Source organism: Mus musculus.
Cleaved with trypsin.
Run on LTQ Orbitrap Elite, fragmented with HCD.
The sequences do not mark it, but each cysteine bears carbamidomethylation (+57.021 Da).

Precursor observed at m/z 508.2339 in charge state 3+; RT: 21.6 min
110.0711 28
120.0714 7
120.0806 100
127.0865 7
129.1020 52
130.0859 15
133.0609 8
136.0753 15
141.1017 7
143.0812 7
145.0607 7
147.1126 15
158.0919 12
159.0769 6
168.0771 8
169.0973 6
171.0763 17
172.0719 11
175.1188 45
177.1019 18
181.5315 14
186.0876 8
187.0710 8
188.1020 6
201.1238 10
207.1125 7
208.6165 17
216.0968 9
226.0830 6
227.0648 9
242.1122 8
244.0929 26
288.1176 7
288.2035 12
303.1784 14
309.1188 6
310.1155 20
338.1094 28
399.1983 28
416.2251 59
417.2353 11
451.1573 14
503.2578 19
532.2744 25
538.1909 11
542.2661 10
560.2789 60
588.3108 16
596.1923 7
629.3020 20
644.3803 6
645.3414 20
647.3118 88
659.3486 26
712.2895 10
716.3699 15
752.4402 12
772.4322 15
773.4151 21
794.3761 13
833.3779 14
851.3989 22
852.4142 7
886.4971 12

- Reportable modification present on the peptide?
  Yes, specifically oxidation on P13.

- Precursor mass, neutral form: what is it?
  It comes to 1521.680 Da, via (m/z − 1.00728) × 3.

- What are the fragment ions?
  120.0806 [imm. F] | 647.3118 [y7] | 560.2789 [y6] | 416.2251 [y4] | 175.1188 [y1] | 399.1983 [y4-NH3] | 851.3989 [y9] | 629.3020 [y7-H2O] | 503.2578 [y5] | 208.6165 [y4++] | 171.0763 [internal-P(+15.99)G] | 303.1784 [y3] | 794.3761 [y8] | 158.0919 [y1-NH3] | 172.0719 [b2] | 712.2895 [b8-NH3] | 542.2661 [y6-H2O] | 216.0968 [internal-NT] | 242.1122 [internal-P(+15.99)GA] | 187.0710 [internal-GE] | 145.0607 [internal-SG] | 288.1176 [internal-TGE] | 143.0812 [internal-P(+15.99)G-CO] | 159.0769 [internal-TG] | 188.1020 [internal-NT-CO]

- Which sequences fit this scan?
  NGNTGEVGFSGSP(+15.99)GAR
Posterior probability: 90%

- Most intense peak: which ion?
  m/z 120.0806 is assigned as imm. F, that is, the immonium ion of phenylalanine.

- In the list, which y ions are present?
  y1, y3, y4, y5, y6, y7, y8 and y9.

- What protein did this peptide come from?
  Collagen alpha-2(V) chain (Col5a2, Q3U962), residues 270 to 285.